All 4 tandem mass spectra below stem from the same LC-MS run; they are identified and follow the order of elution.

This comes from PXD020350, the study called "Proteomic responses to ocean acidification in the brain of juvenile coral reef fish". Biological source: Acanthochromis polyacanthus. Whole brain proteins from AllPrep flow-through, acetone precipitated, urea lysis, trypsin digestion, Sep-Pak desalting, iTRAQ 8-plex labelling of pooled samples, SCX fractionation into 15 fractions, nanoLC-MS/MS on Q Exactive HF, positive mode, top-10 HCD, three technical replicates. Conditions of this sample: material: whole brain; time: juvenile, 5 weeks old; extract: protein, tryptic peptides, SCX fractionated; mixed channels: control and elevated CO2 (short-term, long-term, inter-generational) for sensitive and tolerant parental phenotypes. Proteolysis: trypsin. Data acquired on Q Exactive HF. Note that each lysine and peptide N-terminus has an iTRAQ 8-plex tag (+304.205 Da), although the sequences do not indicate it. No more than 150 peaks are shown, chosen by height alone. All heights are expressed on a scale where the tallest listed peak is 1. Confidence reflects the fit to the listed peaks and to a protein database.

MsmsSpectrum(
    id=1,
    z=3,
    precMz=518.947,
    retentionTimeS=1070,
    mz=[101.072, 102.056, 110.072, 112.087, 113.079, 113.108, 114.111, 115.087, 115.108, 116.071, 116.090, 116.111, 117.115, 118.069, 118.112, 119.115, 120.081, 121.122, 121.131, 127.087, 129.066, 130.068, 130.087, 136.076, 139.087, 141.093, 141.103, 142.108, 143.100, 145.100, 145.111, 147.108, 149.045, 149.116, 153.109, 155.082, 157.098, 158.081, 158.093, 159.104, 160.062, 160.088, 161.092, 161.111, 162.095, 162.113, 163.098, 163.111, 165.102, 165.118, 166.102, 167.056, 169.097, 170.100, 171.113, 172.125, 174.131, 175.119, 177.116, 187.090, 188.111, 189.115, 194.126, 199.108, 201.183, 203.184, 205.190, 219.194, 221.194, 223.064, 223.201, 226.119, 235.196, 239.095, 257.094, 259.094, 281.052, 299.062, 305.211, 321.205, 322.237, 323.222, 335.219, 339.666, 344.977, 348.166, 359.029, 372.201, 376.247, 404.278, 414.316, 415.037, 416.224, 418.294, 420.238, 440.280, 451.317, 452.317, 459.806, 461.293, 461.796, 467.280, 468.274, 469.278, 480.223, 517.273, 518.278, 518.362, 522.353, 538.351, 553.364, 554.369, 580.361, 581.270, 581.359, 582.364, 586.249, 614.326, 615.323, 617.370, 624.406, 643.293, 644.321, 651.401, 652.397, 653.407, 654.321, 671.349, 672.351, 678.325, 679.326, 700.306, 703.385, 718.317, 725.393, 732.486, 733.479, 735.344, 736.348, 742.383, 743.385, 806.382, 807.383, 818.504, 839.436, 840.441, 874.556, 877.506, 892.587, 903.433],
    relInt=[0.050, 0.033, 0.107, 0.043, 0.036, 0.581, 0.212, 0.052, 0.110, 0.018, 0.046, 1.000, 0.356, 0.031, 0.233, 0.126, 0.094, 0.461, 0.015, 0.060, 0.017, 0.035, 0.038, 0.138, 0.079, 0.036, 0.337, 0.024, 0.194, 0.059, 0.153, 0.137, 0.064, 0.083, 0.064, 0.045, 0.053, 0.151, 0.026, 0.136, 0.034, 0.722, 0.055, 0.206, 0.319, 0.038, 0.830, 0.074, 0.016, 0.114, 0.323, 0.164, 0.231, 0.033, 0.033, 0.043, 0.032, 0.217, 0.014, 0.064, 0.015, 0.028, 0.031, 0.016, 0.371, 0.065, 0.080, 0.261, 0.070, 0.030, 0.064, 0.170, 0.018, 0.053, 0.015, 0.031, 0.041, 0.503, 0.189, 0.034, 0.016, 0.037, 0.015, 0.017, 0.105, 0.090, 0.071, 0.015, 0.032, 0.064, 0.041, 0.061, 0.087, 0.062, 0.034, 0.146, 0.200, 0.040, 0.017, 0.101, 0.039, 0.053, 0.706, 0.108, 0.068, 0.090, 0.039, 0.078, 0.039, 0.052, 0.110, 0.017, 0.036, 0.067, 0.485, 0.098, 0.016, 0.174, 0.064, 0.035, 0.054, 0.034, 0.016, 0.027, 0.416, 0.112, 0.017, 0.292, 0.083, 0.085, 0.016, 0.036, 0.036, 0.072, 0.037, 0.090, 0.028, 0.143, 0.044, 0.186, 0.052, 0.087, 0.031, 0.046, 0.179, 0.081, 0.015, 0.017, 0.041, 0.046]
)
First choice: YLAPAGPTGTM(+15.99)R
Match confidence: high, 99%
Formula: C61[13C]7H111N18[15N]O20S
Peak identities: 175.12 is y1, 480.22 is y4, 581.27 is y5, 678.33 is y6, 339.67 is y6++, 735.34 is y7, 806.38 is y8, 903.43 is y9, 468.27 is b1, 581.36 is b2, 652.40 is b3, 877.51 is b6, 158.09 is y1-NH3, 416.22 is y4-CH4SO, 517.27 is y5-CH4SO, 614.33 is y6-CH4SO, 671.35 is y7-CH4SO, 718.32 is y7-NH3, 742.38 is y8-CH4SO, 839.44 is y9-CH4SO, 440.28 is a1, 553.36 is a2, 624.41 is a3, 226.12 is internal PAG, 112.09 is R-NH3 immonium, 136.08 is Y immonium, 305.21 is cleaved tag, 113.11 is reporter ion, 114.11 is reporter ion, 115.11 is reporter ion, 116.11 is reporter ion, 117.12 is reporter ion, 118.11 is reporter ion, 119.12 is reporter ion, 121.12 is reporter ion, 469.28 is b1 13C, 518.28 is y5-CH4SO 13C, 554.37 is a2 13C, 582.36 is b2 13C, 672.35 is y7-CH4SO 13C, 679.33 is y6 13C, 736.35 is y7 13C, 743.39 is y8-CH4SO 13C, 807.38 is y8 13C, 840.44 is y9-CH4SO 13C

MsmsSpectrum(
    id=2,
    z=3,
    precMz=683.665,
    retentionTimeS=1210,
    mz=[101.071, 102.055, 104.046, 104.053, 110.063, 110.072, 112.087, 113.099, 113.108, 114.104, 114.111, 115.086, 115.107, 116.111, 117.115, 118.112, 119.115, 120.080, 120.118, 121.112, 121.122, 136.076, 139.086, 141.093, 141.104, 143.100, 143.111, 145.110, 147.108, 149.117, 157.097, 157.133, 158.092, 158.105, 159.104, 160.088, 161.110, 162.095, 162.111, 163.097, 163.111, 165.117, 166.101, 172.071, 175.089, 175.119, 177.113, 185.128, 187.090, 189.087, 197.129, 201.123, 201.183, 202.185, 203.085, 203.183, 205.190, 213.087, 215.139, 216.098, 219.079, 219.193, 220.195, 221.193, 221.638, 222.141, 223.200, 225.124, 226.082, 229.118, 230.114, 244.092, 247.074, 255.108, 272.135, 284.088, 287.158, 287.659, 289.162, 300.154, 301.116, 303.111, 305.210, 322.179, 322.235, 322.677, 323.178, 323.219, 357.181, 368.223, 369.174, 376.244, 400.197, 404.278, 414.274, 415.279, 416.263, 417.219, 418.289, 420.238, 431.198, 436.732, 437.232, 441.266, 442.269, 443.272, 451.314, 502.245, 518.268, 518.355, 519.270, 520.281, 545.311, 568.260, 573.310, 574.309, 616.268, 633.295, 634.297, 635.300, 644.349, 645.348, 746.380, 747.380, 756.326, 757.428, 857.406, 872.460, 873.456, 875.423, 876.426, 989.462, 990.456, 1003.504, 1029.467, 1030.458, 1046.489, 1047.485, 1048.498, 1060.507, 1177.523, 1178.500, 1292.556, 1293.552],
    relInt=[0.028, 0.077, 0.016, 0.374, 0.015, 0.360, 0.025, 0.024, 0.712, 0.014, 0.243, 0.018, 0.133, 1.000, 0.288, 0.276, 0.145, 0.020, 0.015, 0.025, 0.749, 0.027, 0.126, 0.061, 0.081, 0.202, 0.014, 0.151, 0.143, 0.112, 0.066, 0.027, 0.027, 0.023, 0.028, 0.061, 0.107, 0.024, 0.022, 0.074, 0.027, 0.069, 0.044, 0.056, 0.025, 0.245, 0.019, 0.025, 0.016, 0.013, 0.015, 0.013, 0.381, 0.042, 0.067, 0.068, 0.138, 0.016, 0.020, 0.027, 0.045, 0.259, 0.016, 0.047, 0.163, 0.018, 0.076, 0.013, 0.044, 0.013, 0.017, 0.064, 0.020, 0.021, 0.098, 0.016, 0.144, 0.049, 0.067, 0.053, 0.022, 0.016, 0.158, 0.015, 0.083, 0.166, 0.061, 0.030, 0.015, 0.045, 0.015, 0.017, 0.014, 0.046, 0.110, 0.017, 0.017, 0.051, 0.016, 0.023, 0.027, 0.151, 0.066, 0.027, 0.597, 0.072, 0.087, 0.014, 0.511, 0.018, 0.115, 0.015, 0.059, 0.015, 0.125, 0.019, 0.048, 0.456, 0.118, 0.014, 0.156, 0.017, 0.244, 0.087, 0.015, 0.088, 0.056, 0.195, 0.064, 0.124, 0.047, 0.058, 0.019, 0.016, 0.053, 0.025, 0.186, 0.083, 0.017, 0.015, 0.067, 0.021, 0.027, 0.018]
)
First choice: HMALDMGNEIDTQNR
Match confidence: high, 99%
Formula: C76[13C]7H137N26[15N]O29S2
Peak identities: 175.12 is y1, 289.16 is y2, 417.22 is y3, 518.27 is y4, 633.30 is y5, 746.38 is y6, 875.42 is y7, 989.46 is y8, 1046.49 is y9, 1177.52 is y10, 1292.56 is y11, 442.27 is b1, 221.64 is b1++, 573.31 is b2, 287.16 is b2++, 644.35 is b3, 322.68 is b3++, 757.43 is b4, 872.46 is b5, 436.73 is b5++, 1003.50 is b6, 502.25 is b6++, 1060.51 is b7, 158.09 is y1-NH3, 272.14 is y2-NH3, 400.20 is y3-NH3, 616.27 is y5-NH3, 857.41 is y7-H2O, 1029.47 is y9-NH3, 414.27 is a1, 545.31 is a2, 157.13 is internal AL-CO, 172.07 is internal GN, 175.09 is internal MA-CO, 185.13 is internal AL, 201.12 is internal LD-CO, 203.09 is internal MA, 216.10 is internal NE-CO, 219.08 is internal DM-CO, 226.08 is internal NE-H2O, 229.12 is internal LD, 230.11 is internal TQ, 244.09 is internal NE, 247.07 is internal DM, 300.15 is internal ALD, 301.12 is internal GNE, 303.11 is internal MGN, 431.20 is internal MALD, 101.07 is Q immonium, 102.06 is E immonium, 104.05 is M immonium, 110.07 is H immonium, 112.09 is R-NH3 immonium, 305.21 is cleaved tag, 113.11 is reporter ion, 114.10 is reporter ion, 114.11 is reporter ion, 115.11 is reporter ion, 116.11 is reporter ion, 117.12 is reporter ion, 118.11 is reporter ion, 119.12 is reporter ion, 120.12 is reporter ion, 121.11 is reporter ion, 121.12 is reporter ion, 222.14 is b1++ 13C, 287.66 is b2++ 13C, 323.18 is b3++ 13C, 415.28 is a1 13C, 437.23 is b5++ 13C, 443.27 is b1 13C, 519.27 is y4 13C, 574.31 is b2 13C, 634.30 is y5 13C, 635.30 is y5 13C2, 645.35 is b3 13C, 747.38 is y6 13C, 873.46 is b5 13C, 876.43 is y7 13C, 990.46 is y8 13C, 1047.49 is y9 13C, 1293.55 is y11 13C

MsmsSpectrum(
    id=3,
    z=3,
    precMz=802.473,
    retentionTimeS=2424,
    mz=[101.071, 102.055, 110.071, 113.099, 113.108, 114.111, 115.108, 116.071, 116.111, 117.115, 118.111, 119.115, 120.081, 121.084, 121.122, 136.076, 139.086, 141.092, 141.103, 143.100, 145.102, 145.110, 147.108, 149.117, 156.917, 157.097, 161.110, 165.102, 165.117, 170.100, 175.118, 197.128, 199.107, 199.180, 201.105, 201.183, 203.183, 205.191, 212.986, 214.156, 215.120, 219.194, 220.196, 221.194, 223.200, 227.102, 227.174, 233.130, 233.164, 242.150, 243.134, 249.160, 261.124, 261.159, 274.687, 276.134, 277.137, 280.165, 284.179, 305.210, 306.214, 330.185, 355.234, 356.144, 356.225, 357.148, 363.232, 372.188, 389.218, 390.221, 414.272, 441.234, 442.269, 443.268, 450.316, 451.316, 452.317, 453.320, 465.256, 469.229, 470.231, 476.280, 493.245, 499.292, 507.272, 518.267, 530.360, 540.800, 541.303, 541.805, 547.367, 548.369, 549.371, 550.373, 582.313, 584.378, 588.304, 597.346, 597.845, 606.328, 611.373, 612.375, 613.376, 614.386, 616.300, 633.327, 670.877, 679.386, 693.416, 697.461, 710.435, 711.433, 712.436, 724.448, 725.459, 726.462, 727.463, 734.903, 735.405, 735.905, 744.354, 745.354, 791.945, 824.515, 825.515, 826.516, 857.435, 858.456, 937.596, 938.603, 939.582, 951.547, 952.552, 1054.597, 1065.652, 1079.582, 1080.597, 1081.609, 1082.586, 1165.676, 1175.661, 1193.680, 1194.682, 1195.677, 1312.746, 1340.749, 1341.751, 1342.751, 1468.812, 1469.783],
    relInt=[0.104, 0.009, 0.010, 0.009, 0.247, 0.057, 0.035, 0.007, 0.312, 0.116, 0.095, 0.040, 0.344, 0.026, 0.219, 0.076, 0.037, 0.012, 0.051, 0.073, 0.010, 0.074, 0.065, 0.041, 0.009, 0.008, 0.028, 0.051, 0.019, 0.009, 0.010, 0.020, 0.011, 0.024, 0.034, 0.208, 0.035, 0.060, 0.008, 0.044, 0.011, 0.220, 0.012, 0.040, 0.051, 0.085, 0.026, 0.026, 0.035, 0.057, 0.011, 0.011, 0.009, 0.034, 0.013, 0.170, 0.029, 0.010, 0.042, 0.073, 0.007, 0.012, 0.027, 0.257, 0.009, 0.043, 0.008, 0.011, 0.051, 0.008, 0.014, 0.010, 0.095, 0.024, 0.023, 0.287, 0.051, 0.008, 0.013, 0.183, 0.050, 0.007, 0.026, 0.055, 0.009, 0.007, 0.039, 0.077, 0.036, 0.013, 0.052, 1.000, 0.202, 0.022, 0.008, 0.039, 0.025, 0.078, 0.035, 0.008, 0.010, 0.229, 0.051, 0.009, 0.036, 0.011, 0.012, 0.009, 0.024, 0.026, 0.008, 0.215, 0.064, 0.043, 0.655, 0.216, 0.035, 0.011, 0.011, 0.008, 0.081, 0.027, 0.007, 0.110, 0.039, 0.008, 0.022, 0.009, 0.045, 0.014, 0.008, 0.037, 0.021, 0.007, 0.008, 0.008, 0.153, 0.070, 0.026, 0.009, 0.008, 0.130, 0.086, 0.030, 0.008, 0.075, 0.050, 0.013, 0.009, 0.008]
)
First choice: HGIIPEELFQLLYPK
Match confidence: high, 99%
Formula: C101[13C]14H181N25[15N]2O28
Peak identities: 451.32 is y1, 548.37 is y2, 274.69 is y2++, 711.43 is y3, 824.52 is y4, 937.60 is y5, 1065.65 is y6, 442.27 is b1, 499.29 is b2, 612.38 is b3, 725.46 is b4, 363.23 is b4++, 951.55 is b6, 476.28 is b6++, 1080.60 is b7, 540.80 is b7++, 1193.68 is b8, 597.35 is b8++, 1340.75 is b9, 670.88 is b9++, 1468.81 is b10, 734.90 is b10++, 530.36 is y2-H2O, 693.42 is y3-H2O, 1175.66 is b8-H2O, 414.27 is a1, 584.38 is a3, 697.46 is a4, 1165.68 is a8, 1312.75 is a9, 199.11 is internal PE-CO, 199.18 is internal II-CO, 214.16 is internal QL-CO, 227.10 is internal PE, 227.17 is internal II, 233.16 is internal LF-CO, 242.15 is internal QL, 243.13 is internal EL, 261.12 is internal YP, 261.16 is internal LF, 276.13 is internal FQ, 355.23 is internal QLL, 356.14 is internal PEE, 389.22 is internal LFQ, 469.23 is internal IPEE, 616.30 is internal PEELF, 744.35 is internal PEELFQ, 101.07 is Q immonium, 102.06 is E immonium, 110.07 is H immonium, 136.08 is Y immonium, 305.21 is cleaved tag, 113.11 is reporter ion, 114.11 is reporter ion, 115.11 is reporter ion, 116.11 is reporter ion, 117.12 is reporter ion, 118.11 is reporter ion, 119.12 is reporter ion, 121.12 is reporter ion, 277.14 is internal FQ 13C, 306.21 is cleaved tag 13C, 357.15 is internal PEE 13C, 390.22 is internal LFQ 13C, 443.27 is b1 13C, 452.32 is y1 13C, 453.32 is y1 13C2, 470.23 is internal IPEE 13C, 541.30 is b7++ 13C, 541.81 is b7++ 13C2, 549.37 is y2 13C, 550.37 is y2 13C2, 597.85 is b8++ 13C, 613.38 is b3 13C, 712.44 is y3 13C, 726.46 is b4 13C, 727.46 is b4 13C2, 735.41 is b10++ 13C, 735.91 is b10++ 13C2, 745.35 is internal PEELFQ 13C, 825.52 is y4 13C, 826.52 is y4 13C2, 938.60 is y5 13C, 952.55 is b6 13C, 1081.61 is b7 13C, 1194.68 is b8 13C, 1195.68 is b8 13C2, 1341.75 is b9 13C, 1342.75 is b9 13C2

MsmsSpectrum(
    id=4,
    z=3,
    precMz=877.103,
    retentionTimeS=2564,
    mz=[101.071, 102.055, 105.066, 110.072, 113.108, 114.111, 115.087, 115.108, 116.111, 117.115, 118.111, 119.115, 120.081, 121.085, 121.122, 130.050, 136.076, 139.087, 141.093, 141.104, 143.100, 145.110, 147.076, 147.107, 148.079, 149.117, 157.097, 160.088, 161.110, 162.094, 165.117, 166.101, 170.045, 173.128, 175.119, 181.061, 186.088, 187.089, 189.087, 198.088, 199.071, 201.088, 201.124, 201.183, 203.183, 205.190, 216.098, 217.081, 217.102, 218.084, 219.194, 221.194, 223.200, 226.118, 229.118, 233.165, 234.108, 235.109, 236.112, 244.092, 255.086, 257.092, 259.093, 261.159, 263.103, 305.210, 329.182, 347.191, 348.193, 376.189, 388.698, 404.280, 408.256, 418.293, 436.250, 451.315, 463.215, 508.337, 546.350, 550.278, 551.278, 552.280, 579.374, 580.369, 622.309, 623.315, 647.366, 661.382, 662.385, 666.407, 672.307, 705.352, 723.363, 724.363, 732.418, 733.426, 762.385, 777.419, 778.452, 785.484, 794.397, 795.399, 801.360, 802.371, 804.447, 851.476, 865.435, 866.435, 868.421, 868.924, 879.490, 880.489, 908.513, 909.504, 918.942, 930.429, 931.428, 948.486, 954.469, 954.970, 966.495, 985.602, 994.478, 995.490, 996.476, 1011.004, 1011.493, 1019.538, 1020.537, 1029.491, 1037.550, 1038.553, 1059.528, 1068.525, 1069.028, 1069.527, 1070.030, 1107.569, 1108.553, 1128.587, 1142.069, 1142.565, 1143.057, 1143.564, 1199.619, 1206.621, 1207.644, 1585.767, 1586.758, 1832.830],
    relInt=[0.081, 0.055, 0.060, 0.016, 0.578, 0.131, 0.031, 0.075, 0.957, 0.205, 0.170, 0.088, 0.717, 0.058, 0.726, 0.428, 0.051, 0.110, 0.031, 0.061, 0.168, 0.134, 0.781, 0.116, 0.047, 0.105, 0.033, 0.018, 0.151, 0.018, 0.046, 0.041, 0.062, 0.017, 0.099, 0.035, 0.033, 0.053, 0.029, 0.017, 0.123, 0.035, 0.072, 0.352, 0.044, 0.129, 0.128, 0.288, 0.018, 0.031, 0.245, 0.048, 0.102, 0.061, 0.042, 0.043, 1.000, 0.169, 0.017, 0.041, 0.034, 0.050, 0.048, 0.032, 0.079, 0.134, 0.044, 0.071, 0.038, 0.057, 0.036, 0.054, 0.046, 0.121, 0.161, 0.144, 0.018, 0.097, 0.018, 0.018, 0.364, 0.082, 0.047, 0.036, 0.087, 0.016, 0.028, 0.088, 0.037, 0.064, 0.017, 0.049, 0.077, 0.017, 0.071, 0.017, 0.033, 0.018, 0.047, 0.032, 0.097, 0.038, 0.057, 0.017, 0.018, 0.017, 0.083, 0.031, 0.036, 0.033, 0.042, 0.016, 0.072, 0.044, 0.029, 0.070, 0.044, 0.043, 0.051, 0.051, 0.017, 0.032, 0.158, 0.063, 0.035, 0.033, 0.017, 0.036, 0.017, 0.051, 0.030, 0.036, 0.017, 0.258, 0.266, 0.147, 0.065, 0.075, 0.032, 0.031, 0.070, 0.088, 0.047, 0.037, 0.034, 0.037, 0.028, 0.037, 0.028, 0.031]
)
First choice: MDATAAELVEERDTALDFLSQ
Match confidence: high, 99%
Formula: C105[13C]7H181N28[15N]O41S
Peak identities: 147.08 is y1, 234.11 is y2, 347.19 is y3, 436.25 is b1, 551.28 is b2, 622.31 is b3, 723.36 is b4, 794.40 is b5, 865.44 is b6, 994.48 is b7, 1107.57 is b8, 1206.62 is b9, 868.42 is b13++, 918.94 is b14++, 954.47 is b15++, 1011.00 is b16++, 1068.53 is b17++, 1142.07 is b18++, 130.05 is y1-NH3, 216.10 is y2-H2O, 217.08 is y2-NH3, 329.18 is y3-H2O, 705.35 is b4-H2O, 1059.53 is b17-H2O++, 408.26 is a1, 173.13 is internal LS-CO, 201.09 is internal AE, 201.12 is internal LS, 229.12 is internal VE, 233.17 is internal FL-CO, 259.09 is internal EE, 261.16 is internal FL, 263.10 is internal DF, 348.19 is internal FLS, 463.22 is internal DFLS, 101.07 is Q immonium, 102.06 is E immonium, 305.21 is cleaved tag, 113.11 is reporter ion, 114.11 is reporter ion, 115.11 is reporter ion, 116.11 is reporter ion, 117.12 is reporter ion, 118.11 is reporter ion, 119.12 is reporter ion, 121.12 is reporter ion, 148.08 is y1 13C, 217.10 is y2-H2O 13C, 218.08 is y2-NH3 13C, 235.11 is y2 13C, 236.11 is y2 13C2, 552.28 is b2 13C, 623.32 is b3 13C, 724.36 is b4 13C, 795.40 is b5 13C, 866.44 is b6 13C, 868.92 is b13++ 13C, 954.97 is b15++ 13C, 995.49 is b7 13C, 1069.03 is b17++ 13C, 1069.53 is b17++ 13C2, 1070.03 is b17++ 13C3, 1142.57 is b18++ 13C, 1143.06 is b18++ 13C2, 1143.56 is b18++ 13C3